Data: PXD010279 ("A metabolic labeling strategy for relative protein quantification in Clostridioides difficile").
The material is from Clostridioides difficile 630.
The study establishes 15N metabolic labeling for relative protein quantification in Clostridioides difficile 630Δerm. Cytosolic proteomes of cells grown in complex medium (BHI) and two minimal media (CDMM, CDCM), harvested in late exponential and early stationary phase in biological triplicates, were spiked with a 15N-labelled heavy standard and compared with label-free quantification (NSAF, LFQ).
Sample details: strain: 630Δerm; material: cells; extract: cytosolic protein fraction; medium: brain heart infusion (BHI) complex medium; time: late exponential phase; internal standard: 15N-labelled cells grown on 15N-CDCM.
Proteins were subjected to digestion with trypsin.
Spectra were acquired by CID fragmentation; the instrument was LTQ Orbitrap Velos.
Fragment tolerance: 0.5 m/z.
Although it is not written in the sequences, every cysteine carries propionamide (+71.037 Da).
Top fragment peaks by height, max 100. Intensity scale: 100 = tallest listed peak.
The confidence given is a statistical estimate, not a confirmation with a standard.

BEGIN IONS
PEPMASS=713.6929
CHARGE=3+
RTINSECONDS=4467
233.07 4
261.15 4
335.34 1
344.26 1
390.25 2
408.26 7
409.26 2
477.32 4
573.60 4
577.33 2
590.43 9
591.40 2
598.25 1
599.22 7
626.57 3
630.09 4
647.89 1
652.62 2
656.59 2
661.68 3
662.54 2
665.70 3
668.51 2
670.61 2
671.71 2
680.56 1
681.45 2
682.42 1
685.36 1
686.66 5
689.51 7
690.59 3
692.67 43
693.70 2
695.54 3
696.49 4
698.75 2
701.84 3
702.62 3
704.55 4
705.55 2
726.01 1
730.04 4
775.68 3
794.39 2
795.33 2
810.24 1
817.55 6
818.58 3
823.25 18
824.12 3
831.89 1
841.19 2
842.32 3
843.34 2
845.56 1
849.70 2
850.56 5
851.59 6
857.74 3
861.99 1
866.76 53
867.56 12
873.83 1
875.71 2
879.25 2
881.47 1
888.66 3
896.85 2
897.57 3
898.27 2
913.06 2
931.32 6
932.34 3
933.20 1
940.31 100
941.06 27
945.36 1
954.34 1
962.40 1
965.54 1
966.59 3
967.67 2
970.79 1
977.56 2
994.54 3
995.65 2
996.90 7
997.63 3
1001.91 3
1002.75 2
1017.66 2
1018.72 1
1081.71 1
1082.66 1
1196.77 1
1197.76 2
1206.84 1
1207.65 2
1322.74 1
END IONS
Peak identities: 590.43 is y6; 689.51 is y7 +V; 817.55 is y8 +Q; 888.66 is y9 +A; 1017.66 is y10 +E; 573.60 is y11 2+ +K; 630.09 is y12 2+ +L; 665.70 is y13 2+ +A; 730.04 is y14 2+ +E; 866.76 is y17 2+ +SGE; 940.31 is y18 2+ +F; 261.15 is b2 +M[Oxidation]L; 408.26 is b3 +F; 681.45 is b6 +SGE; 994.54 is b9 +EAL; 626.57 is b11 2+ +KE; 775.68 is b14 2+ +AQV; 875.71 is b16 2+ +IS; 966.59 is a9; 823.25 is y16 2+ or b15-H2O 2+; 409.26 is b3 13C; 591.40 is y6 13C; 682.42 is b6 13C; 690.59 is y7 13C; 818.58 is y8 13C; 995.65 is b9 13C; 1018.72 is y10 13C
Peptide: M[Oxidation]LFSGEEALKEAQVISGGEK
Assignment confidence: 99%
Mods: oxidation on M1; Molecular formula: C92H151N23O33S; Mass error: +0.2 ppm; Bonds covered: 12 of 19; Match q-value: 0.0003; Organism: Clostridioides difficile; Precursor neutral mass: 2138.057 Da